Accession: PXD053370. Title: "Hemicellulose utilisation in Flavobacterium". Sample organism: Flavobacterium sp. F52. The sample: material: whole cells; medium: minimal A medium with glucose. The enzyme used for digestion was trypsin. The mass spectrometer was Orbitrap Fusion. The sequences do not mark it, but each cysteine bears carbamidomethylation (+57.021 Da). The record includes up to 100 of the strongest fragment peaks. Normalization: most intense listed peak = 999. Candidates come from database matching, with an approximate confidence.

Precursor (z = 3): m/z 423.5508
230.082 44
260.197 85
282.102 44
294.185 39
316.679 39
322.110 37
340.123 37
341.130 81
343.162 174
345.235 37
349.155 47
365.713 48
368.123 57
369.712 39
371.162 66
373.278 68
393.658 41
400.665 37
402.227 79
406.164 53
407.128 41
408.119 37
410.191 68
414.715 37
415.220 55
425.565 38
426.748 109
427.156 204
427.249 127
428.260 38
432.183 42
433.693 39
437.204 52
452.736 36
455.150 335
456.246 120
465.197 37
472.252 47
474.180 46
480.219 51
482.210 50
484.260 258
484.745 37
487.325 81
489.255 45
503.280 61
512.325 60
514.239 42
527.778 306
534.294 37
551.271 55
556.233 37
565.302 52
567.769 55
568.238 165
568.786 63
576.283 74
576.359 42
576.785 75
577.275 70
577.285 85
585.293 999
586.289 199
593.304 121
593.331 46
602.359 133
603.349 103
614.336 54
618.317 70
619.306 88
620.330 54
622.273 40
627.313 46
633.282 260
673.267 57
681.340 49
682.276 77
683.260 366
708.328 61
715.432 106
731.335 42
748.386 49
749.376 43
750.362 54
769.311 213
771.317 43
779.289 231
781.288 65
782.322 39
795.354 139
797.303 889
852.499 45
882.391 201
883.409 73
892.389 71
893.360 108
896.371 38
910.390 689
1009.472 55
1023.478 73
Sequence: VDSDHIDNLIK - 0.99
Formula: C54H89N15O20
Precursor error: -8.1 ppm
Bonds covered: 9 of 10
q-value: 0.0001
Observed mass: 1267.631 Da
Order not shown by the fragments: I10-K11
Assigned peaks: {"260.197": "y2", "373.278": "y3", "487.325": "y4", "602.359": "y5", "715.432": "y6", "852.499": "y7", "426.748": "y7^2", "484.260": "y8^2", "527.778": "y9^2", "585.293": "y10^2", "782.322": "b7", "896.371": "b8", "1009.472": "b9", "576.283": "y10-18^2", "576.785": "y10-17^2", "340.123": "int. SDH", "343.162": "int. IDN", "455.150": "int. DSDH", "456.246": "int. IDNL", "480.219": "int. HIDN", "577.285": "y10-17^2 iso1"}